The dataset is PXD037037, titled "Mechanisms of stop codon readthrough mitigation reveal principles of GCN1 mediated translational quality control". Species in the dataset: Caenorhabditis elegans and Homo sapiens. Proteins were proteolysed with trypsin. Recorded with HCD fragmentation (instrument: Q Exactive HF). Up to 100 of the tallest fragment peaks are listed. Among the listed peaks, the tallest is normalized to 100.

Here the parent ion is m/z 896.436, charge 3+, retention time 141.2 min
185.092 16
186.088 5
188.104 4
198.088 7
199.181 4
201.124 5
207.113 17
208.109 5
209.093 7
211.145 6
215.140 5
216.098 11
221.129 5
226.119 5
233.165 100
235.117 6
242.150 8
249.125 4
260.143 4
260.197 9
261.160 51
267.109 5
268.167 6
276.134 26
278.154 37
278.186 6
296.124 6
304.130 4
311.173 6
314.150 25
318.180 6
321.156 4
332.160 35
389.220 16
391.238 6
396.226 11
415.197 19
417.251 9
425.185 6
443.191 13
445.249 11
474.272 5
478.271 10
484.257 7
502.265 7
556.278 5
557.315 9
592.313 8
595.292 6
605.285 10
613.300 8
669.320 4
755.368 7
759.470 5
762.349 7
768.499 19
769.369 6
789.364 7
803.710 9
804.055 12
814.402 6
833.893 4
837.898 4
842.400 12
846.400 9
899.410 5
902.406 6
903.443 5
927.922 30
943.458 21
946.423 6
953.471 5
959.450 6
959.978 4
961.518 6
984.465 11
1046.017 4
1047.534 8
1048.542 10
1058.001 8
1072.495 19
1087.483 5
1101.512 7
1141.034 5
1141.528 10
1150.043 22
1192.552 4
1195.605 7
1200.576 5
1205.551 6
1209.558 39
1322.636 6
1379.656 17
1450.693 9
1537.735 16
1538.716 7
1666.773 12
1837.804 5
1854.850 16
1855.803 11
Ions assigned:
278.154 → y2 +MK
391.238 → y3 +I
478.271 → y4 +S
592.313 → y5 +N
755.368 → y6 +Y
842.400 → y7 +S
943.458 → y8 +T
1072.495 → y9 +E
1209.558 → y10 +H
605.285 → y10++
1322.636 → y11 +I
1379.656 → y12 +G
1450.693 → y13 +A
1537.735 → y14 +S
769.369 → y14++
1666.773 → y15 +E
833.893 → y15++
899.410 → y16++ +M
1854.850 → y17 +G
927.922 → y17++
984.465 → y18++ +L
1058.001 → y19++ +F
1101.512 → y20++ +S
1150.043 → y21++ +P
261.160 → b2 +LF
389.220 → b3 +Q
260.143 → y2-H2O
1837.804 → y17-NH3
1141.034 → y21-H2O++
1141.528 → y21-NH3++
556.278 → b5-NH3
233.165 → a2
185.092 → internal PS
198.088 → internal SAG-H2O
201.124 → internal SI
216.098 → internal SAG
226.119 → internal QP
242.150 → internal AGI
267.109 → internal HE
276.134 → internal FQ
314.150 → internal PSF-H2O
318.180 → internal FLG
332.160 → internal PSF
502.265 → internal PSFLG
Best match: LFQPSFLGMESAGIHETSYNSIMK
How sure: firm, 99%
Runners-up: none
Modifications: none | Calculated mass: 2686.2771 Da | Explained intensity: 63% | Bonds covered: 21 of 23 | Precursor neutral mass: 2686.286 Da | Termini: one end was not made by the enzyme